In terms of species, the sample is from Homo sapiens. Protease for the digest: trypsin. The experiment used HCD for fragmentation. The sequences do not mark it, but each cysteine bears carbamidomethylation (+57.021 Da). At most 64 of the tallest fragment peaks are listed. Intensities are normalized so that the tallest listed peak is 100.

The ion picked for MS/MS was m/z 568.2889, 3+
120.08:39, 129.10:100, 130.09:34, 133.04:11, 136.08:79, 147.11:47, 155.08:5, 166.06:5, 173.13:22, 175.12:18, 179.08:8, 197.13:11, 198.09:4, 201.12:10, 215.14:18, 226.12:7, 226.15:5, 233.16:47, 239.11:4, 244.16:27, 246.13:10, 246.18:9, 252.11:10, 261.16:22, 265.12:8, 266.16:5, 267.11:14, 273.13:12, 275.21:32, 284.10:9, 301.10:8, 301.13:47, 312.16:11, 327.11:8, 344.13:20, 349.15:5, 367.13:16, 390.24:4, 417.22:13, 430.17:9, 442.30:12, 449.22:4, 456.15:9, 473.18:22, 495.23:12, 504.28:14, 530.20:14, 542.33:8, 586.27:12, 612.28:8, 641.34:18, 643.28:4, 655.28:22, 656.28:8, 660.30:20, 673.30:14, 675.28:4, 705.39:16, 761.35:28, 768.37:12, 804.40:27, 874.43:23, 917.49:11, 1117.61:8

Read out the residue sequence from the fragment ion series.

A neutral mass of 1701.845 Da follows from the precursor at m/z 568.2889 with charge 3+.

y series | from C-terminus | start H2O + H+ (19.018):
y1 147.11: +128.09 = K
y2 275.21: +128.10 = K
y3 390.24: +115.03 = D
y4 504.28: +114.04 = N
y5 641.34: +137.06 = H
y6 804.40: +163.06 = Y
y7 917.49: +113.09 = L/I
y9 1117.61: +200.12 = a gap that fits L/I + S, or T + V (order open)
From the last y ion up to MH+: 585.24 = a gap that this step does not resolve

The b ladder begins at 1.007 (a proton) and is read from the N-terminus:
b(n) 344.13: +343.12 = a gap that this step does not resolve
b(n) 473.18: +129.05 = E
b(n) 586.27: +113.09 = L/I
b(n) 673.30: +87.03 = S

Given the precursor mass, the b ion at 673.30 and the y ion at 917.49 break bonds that are 113.07 apart: L/I

Reading, N- to C-terminus: (343.12 Da)ELSLLYHNDKK (unresolved stretches are given as masses). I and L are not distinguished.

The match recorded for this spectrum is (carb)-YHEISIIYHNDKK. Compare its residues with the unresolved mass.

- (carb)-YH: calculated 343.128, observed 343.12
Whole peptide: calculated 1701.847 Da, measured 1701.845.

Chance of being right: 0.99
Peaks accounted for:
  129.10 y1-H2O
  130.09 y1-NH3
  136.08 Imm-Y
  147.11 y1
  179.08 a1
  275.21 y2
  344.13 b2
  390.24 y3
  473.18 b3
  495.23 int(HNDK)
  504.28 y4
  530.20 int(YHND)
  586.27 b4
  641.34 y5
  655.28 b5-H2O
  673.30 b5
  768.37 b6-H2O
  804.40 y6
  917.49 y7
  1117.61 y9